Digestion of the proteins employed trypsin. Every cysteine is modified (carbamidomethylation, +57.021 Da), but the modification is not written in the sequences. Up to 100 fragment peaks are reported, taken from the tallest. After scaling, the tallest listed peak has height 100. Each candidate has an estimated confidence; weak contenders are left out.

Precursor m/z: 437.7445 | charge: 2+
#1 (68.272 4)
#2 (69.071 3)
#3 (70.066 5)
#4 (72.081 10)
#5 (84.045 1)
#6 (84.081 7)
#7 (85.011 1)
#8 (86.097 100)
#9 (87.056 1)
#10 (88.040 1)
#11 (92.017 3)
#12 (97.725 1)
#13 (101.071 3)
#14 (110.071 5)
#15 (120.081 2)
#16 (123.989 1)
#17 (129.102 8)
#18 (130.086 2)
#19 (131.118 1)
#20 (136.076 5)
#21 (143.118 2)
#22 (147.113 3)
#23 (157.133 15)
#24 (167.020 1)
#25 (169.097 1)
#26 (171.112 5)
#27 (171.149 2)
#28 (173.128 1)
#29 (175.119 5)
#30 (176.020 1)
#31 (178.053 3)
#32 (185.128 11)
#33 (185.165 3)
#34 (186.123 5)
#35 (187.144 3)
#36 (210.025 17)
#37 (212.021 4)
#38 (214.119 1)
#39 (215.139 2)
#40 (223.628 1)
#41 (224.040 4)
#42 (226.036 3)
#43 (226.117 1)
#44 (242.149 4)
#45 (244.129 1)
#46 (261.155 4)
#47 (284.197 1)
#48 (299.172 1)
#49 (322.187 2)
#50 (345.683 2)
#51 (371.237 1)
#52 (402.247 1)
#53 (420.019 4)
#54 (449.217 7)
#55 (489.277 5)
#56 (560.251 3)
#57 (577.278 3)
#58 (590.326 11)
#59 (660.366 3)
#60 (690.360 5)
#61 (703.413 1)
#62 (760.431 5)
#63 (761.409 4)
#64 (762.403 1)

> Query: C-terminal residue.
Lysine, K.

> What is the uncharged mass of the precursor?
873.474 Da. Working: subtract the proton mass 1.00728 from the m/z, then multiply by 2.

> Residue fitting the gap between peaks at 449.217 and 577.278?
gap=128.061; residue=glutamine (Q); residue mass=128.059

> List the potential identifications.
- LALQGMNK (99%)

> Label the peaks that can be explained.
Imm-Q-NH3 = 84.045, Imm-K-NH3 = 84.081, Imm-L/I = 86.097, Imm-N = 87.056, Imm-Q = 101.071, y1-H2O = 129.102, y1-NH3 = 130.086, y1 = 147.113, a2 = 157.133, b2 = 185.128, int. LQ = 242.149, y2-NH3 = 244.129, y2 = 261.155, int. LQG = 299.172, y6(2+) = 345.683, y4 = 449.217, y5-NH3 = 560.251, y5 = 577.278, y6 = 690.360

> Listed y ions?
y1, y2, y4, y5 and y6.

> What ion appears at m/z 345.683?
mz=345.683; ion=y6(2+); description=the last 6 residues (LQGMNK), charge 2+